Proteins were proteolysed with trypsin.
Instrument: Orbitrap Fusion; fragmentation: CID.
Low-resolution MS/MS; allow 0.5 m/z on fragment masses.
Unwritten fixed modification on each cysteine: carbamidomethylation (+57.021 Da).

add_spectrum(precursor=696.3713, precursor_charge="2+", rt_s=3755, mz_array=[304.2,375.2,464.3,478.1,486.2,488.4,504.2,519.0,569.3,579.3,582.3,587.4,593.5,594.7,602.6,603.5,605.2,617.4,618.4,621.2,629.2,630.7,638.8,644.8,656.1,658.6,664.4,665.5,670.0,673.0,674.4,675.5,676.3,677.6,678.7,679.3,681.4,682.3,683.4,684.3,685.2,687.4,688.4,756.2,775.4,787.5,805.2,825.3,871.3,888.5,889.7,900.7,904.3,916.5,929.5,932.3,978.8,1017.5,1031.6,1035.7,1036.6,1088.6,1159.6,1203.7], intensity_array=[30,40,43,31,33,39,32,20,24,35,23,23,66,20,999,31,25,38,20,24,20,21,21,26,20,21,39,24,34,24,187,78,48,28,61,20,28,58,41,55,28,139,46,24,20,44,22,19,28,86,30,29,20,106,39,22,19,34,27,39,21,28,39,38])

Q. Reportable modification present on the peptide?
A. No reportable modification.

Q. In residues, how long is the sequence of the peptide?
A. 13 residues.

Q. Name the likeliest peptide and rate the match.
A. {"STPAFTLGELAER": "99%"}

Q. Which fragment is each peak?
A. {"304.2": "y2", "375.2": "y3", "486.2": "b5-H2O", "488.4": "y4", "504.2": "b5", "587.4": "b6-H2O", "602.6": "y11^2", "617.4": "y5", "618.4": "y5 isotope", "674.4": "y6", "675.5": "y6 isotope", "687.4": "precursor-H2O^2", "775.4": "b8", "787.5": "y7", "888.5": "y8", "889.7": "y8 isotope", "1035.7": "y9", "1036.6": "y9 isotope", "1203.7": "y11"}